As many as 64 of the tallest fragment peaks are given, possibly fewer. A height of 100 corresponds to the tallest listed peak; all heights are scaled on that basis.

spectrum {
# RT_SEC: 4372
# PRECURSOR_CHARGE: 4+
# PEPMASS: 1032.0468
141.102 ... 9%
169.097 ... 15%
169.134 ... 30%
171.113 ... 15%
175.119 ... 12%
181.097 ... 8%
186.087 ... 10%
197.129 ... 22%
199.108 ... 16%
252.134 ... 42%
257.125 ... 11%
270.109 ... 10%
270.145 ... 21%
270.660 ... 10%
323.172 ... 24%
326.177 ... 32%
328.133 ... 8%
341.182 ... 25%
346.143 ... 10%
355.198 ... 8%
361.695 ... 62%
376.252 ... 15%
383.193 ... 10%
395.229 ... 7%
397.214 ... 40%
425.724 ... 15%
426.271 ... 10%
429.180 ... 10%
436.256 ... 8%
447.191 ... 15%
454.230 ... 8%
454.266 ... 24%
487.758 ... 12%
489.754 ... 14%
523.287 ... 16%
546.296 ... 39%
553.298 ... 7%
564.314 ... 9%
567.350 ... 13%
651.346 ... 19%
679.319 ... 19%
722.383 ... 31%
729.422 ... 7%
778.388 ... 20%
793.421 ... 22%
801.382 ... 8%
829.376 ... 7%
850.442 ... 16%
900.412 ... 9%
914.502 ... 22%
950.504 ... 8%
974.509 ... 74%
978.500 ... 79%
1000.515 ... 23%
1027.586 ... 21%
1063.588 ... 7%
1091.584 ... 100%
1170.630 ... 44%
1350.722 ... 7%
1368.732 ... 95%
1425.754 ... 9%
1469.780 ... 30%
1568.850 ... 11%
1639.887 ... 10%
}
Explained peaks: y1 +R (175.119), y6 (679.319), y7 +V (778.388), y9 +PV (974.509), y9 2+ (487.758), y11 +PV (1170.630), y13 +PT (1368.732), y14 +T (1469.780), y15 +V (1568.850), y16 +A (1639.887), b1 +[+304.2071]-A (376.252), b2 +M[+15.9949] (523.287), b3 +Q (651.346), b4 +A (722.383), b5 +A (793.421), b6 +G (850.442), b7 +Q (978.500), b8 +I (1091.584), y13-H2O (1350.722), b5-CH4SO (729.422), b7-CH4SO (914.502), b8-CH4SO (1027.586), a7 (950.504), a8 (1063.588), internal PA-CO (141.102), internal PA (169.097), internal PV-CO (169.134), internal GL (171.113), internal PT-H2O (181.097), internal GQ (186.087), internal PV (197.129), internal PT (199.108), internal PAT-H2O (252.134), internal AGQ (257.125), internal PDG (270.109), internal PAT (270.145), internal PTM[+15.9949]-H2O (328.133), internal PATA (341.182), internal PTM[+15.9949] (346.143), internal PDGL (383.193), internal PTPV (395.229), internal PTM[+15.9949]T (447.191), internal PDGLA (454.230), internal PATAL (454.266), internal PDGLAV (553.298), internal PATALL (567.350)
Best hit: [+304.2071]-AM[+15.9949]QAAGQIPATALLPTM[+15.9949]TPDGLAVTPTPVPVVGSQMTR
Posterior probability: 0.90
Mods: a TMTpro tag on the N-terminus, oxidation on M2 and oxidation on M17 | Theoretical neutral mass: 4124.1644 Da | Explained intensity: 75% | Bond coverage: 17 of 37 | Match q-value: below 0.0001 | Species: Homo sapiens

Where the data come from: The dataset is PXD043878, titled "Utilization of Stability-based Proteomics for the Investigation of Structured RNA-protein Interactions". This sample is of Homo sapiens origin. Sample details: strain: LNCaP; material: nuclear lysate. Proteins were subjected to digestion with trypsin. Precursors were fragmented using HCD; instrument: Orbitrap Exploris 480.